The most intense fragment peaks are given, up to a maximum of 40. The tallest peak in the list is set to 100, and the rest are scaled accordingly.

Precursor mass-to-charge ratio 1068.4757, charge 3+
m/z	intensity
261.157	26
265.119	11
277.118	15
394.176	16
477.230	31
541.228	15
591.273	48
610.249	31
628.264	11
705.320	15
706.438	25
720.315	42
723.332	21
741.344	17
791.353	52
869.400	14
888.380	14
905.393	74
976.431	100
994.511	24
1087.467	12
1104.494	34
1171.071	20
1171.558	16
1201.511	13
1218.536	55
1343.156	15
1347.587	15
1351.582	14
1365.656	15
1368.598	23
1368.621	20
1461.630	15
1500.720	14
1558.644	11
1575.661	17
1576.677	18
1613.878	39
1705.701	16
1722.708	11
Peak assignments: 261.157 -> y2; 477.230 -> y4; 591.273 -> y5; 720.315 -> y6; 791.353 -> y7; 905.393 -> y8; 976.431 -> y9; 1104.494 -> y10; 1218.536 -> y11; 1347.587 -> y12; 1461.630 -> y13; 1575.661 -> y14; 1722.708 -> y15; 265.119 -> b2; 541.228 -> b4; 628.264 -> b5; 741.344 -> b6; 869.400 -> b7; 1368.598 -> b12; 888.380 -> y8-NH3; 1087.467 -> y10-NH3; 1201.511 -> y11-NH3; 1558.644 -> y14-NH3; 1705.701 -> y15-NH3; 394.176 -> b3-H2O; 610.249 -> b5-H2O; 723.332 -> b6-H2O; 1351.582 -> b12-NH3; 277.118 -> internal-FE; 1576.677 -> y14 isotope
Peptide: YTFESIQNEANALFNNENQANAENSENK - 99%
Modifications: none
Molecular formula: C134H199N39O53
Monoisotopic mass: 3202.4075 Da
Bond coverage: 19 of 27
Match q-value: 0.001
Protein: Myozenin-2b isoform X1 (myoz2b, A0AC58HES0)
Species: Danio rerio
Order taken from the database: Y1-T2, F3-E4, N8-A12, S25-E26, N27-K28

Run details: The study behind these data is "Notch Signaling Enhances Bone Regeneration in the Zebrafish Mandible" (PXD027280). This one is from Danio rerio. The protein sample was treated with trypsin for digestion. Instrument of acquisition: Q Exactive HF. The peak lists were processed by MaxQuant, which moves fragments of known charge to their 1+ m/z.